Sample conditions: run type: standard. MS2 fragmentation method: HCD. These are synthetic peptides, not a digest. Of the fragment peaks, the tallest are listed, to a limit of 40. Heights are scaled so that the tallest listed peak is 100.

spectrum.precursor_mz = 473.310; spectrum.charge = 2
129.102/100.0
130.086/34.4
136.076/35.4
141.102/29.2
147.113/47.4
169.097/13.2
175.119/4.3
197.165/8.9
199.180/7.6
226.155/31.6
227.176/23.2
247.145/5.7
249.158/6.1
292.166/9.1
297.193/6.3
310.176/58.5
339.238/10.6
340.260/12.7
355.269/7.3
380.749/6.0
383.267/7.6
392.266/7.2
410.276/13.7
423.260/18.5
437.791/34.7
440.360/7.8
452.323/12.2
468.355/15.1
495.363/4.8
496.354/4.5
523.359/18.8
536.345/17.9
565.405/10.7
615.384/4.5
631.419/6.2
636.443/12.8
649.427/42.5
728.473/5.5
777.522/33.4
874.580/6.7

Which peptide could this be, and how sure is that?
APKLLIYK
Certainty: firm, 99%
Could also be: none

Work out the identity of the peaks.
129.102 is y1-H2O+ | 310.176 is y2+ | 147.113 is y1+ | 649.427 is y5+ | 136.076 is imm(Y) | 437.791 is y7++ | 130.086 is y1-NH3+ | 777.522 is y6+ | 226.155 is internal PK | 141.102 is a2+ | 227.176 is internal LL | 523.359 is b5+ | 423.260 is y3+ | 536.345 is y4+ | 468.355 is internal KLLI | 410.276 is b4+ | 169.097 is b2+ | 636.443 is b6+ | 340.260 is internal LLI | 452.323 is internal PKLL | 565.405 is internal PKLLI | 339.238 is internal PKL | 292.166 is y2-H2O+ | 199.180 is internal LL-CO | 355.269 is internal KLL | 392.266 is b4-H2O+ | 874.580 is y7+ | 297.193 is b3+ | 380.749 is y6-NH3++ | 728.473 is internal PKLLIY | 495.363 is a5+